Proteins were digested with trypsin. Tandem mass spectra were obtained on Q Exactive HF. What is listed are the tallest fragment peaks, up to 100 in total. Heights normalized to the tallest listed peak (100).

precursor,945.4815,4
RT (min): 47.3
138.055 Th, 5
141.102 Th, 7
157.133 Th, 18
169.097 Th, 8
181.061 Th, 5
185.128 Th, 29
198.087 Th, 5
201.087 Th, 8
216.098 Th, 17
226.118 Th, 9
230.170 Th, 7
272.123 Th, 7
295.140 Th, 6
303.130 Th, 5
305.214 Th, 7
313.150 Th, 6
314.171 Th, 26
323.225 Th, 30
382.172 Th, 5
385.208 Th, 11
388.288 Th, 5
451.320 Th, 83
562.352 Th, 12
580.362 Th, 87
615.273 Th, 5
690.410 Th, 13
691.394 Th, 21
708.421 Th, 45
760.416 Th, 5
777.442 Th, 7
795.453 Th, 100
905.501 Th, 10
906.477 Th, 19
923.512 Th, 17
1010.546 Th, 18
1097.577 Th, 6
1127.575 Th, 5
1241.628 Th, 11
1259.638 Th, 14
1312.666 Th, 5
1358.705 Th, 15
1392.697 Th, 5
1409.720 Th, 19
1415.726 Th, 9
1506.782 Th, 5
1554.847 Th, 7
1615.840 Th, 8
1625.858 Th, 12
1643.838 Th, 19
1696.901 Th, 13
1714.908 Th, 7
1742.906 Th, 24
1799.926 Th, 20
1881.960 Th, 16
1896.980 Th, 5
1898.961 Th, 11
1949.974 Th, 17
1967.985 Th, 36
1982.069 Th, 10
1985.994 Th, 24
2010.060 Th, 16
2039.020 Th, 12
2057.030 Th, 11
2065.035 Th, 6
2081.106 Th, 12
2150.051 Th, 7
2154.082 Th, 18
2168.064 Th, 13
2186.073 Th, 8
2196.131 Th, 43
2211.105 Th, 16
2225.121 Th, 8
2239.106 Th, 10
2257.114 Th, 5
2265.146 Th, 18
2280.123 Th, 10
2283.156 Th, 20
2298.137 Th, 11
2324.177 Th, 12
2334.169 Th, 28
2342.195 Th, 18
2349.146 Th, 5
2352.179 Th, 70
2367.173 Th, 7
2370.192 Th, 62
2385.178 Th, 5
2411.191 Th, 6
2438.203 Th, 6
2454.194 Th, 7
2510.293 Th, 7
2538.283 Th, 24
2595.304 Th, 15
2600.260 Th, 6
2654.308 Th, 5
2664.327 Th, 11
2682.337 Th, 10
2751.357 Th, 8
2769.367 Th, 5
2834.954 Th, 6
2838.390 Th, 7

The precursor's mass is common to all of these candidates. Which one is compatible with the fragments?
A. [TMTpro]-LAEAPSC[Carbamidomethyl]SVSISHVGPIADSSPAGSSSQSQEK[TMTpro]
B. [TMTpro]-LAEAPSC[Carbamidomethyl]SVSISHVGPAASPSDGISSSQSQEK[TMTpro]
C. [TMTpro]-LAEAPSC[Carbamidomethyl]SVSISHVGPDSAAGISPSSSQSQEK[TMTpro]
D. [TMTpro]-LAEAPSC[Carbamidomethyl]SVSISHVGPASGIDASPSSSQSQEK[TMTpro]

Option A: [TMTpro]-LAEAPSC[Carbamidomethyl]SVSISHVGPIADSSPAGSSSQSQEK[TMTpro].

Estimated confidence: 99%
Fragment matches:
mz,ion
141.102,int(AP-CO)
157.133,int(IA-CO)
169.097,int(AP)
185.128,int(IA)
198.087,int(SQ-H2O)
201.087,int(AE)
216.098,int(SQ)
226.118,int(PAG)
272.123,int(AEA)
303.130,int(SSQ)
305.214,tag ion
313.150,int(SPAG)
451.320,y1
562.352,y2-H2O
580.362,y2
690.410,y3-H2O
691.394,y3-NH3
708.421,y3
777.442,y4-H2O
795.453,y4
905.501,y5-H2O
906.477,y5-NH3
923.512,y5
1010.546,y6
1097.577,y7
1241.628,y9
1312.666,y10
1392.697,y11-NH3
1409.720,y11
1506.782,b12
1615.840,a13
1643.838,b13
1714.908,a14
1742.906,b14
1799.926,b15
1896.980,b16
1982.069,a17
2010.060,b17
2081.106,b18
2196.131,b19
2265.146,b20-H2O
2283.156,b20
2342.195,a21
2352.179,b21-H2O
2370.192,b21
2510.293,a23
2538.283,b23
2595.304,b24
2664.327,b25-H2O
2682.337,b25
2751.357,b26-H2O
2769.367,b26
2838.390,b27-H2O